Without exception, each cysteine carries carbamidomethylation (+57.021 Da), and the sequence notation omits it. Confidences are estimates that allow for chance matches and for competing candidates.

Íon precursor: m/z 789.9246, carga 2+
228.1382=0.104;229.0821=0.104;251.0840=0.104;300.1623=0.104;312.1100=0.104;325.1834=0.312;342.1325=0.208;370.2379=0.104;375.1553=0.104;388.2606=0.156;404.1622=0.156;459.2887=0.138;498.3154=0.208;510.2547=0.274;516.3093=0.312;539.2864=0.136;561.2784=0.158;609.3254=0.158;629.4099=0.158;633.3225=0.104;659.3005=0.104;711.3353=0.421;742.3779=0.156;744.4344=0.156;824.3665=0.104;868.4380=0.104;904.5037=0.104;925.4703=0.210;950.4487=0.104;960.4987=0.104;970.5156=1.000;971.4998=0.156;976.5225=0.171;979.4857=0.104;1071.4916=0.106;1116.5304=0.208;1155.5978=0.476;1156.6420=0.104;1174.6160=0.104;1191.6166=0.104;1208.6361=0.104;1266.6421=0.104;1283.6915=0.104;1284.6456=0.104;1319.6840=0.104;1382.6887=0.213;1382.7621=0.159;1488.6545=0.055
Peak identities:
  325.1834 PVQ internal
  388.2606 y3
  459.2887 y4
  516.3093 y5
  609.3254 b6
  629.4099 y6
  633.3225 y12-H2O 2+
  744.4344 y7
  950.4487 b9
  970.5156 y9
  1155.5978 y11
  1191.6166 b12
  1266.6421 y12-NH3
  1319.6840 b13
Possible peptides:
- VPVQGQPEDIGAQIK, 0.99
Molecular formula: C69H115N19O23 | Precursor error: -4.2 ppm | Bonds covered: 8 of 14

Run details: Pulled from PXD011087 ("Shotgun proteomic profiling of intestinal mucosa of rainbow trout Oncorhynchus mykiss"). This sample is of Oncorhynchus mykiss origin. Posterior intestinal mucosa scraped, pooled from 3 fish, lysed in urea/thiourea/CHAPS buffer, FASP digestion with trypsin/Lys-C, iRT peptides spiked; microflow C18 LC on TripleTOF 5600+, information-dependent acquisition (Top-40) for library, SWATH for quantification. Conditions of this sample: material: posterior intestinal mucosa; treatment: Yersinia ruckeri biotype 1 (CSF007-82) bath exposure; time: 3 days post exposure; extract: FASP tryptic digest. Cleavage enzyme: trypsin. Acquisition instrument: TripleTOF 5600.